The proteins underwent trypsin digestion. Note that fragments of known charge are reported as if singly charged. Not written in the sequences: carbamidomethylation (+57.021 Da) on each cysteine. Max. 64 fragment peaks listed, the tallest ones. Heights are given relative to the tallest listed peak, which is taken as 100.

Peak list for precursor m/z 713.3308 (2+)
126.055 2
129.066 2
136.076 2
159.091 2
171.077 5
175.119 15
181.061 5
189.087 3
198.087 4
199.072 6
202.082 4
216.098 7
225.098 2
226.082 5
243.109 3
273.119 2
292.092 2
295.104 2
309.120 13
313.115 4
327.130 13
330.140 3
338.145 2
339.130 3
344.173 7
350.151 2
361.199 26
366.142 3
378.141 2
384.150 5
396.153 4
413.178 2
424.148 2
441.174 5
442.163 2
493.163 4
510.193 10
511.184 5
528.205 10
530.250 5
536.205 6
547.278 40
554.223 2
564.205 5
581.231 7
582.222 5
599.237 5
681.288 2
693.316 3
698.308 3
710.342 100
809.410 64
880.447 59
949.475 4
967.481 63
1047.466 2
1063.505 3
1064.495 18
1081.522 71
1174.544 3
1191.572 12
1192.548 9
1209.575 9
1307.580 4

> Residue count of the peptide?
A total of 11 residues.

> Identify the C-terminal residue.
R (arginine).

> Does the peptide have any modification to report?
No, nothing to report.

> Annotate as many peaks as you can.
Imm-Y 136.076, Imm-W 159.091, y1+ 175.119, a2+ 189.087, SQ-H2O internal 198.087, b2-H2O+ 199.072, NS internal 202.082, SQ internal 216.098, QN internal 243.109, NSA internal 273.119, b3-H2O+ 327.130, SQN internal 330.140, y2-NH3+ 344.173, YW internal 350.151, y2+ 361.199, b4-H2O+ 441.174, b5-H2O+ 528.205, y3-NH3+ 530.250, y3+ 547.278, b6-H2O+ 599.237, y4-NH3+ 693.316, b7-H2O+ 698.308, y4+ 710.342, y5+ 809.410, y6+ 880.447, y7-H2O+ 949.475, y7+ 967.481, y8-H2O+ 1063.505, y8-NH3+ 1064.495, y8+ 1081.522, y9-H2O+ 1191.572, y9-NH3+ 1192.548, y9+ 1209.575

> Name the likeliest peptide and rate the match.
ESQNSAVYWWR
Reliability: near certain

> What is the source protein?
Polymerase delta-interacting protein 2 isoform X1 (LOC118274445, A0A9R0DCM4, Spodoptera frugiperda), residues 235 to 245; it is shared, with other genes numbering 1.